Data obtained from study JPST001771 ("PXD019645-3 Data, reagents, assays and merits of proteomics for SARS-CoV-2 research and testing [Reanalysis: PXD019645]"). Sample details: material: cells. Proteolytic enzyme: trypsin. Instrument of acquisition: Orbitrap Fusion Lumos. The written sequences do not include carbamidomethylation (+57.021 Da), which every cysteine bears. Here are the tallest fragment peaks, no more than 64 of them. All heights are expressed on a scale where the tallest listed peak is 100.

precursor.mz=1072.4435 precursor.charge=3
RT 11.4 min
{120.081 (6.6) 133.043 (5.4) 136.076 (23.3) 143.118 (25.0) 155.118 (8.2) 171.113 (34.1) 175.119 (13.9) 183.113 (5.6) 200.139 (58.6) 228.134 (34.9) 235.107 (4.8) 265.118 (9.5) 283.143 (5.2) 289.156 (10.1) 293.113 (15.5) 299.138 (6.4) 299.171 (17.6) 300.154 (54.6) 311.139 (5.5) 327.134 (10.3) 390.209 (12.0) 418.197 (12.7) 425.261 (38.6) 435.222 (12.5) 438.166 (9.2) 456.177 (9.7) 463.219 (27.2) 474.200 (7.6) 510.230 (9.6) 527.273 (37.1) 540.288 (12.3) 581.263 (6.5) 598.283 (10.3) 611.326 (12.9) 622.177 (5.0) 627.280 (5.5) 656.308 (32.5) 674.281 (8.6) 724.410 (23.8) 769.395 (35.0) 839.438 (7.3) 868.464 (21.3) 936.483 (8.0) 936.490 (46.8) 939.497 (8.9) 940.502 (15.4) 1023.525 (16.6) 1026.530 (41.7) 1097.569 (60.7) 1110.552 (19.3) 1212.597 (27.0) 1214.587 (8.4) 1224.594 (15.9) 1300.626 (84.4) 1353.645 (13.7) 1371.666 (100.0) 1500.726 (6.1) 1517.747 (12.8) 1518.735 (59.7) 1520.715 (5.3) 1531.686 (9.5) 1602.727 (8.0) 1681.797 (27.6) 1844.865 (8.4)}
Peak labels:
- 175.119: y1 +R
- 425.261: y3 +HI
- 540.288: y4 +D
- 611.326: y5 +A
- 724.410: y6 +L
- 839.438: y7 +D
- 936.490: y8 +P
- 1023.525: y9 +S
- 1110.552: y10 +S
- 1224.594: y11 +N
- 1371.666: y12 +F
- 1531.686: y13 +C
- 1602.727: y14 +A
- 228.134: b2 +NI
- 299.171: b3 +A
- 1353.645: y12-H2O
- 200.139: a2
- 300.154: int(DLA)
- 622.177: int(CCWD)
- 120.081: immonium F
- 133.043: immonium C(cam)
- 136.076: immonium Y
Likeliest peptide: NIAYNCCWDQCQACFNSSPDLADHIR [secure, 99%]
Mods: only the fixed ones | Calculated monoisotopic mass: 3214.3114 Da | Bonds covered: 15 of 25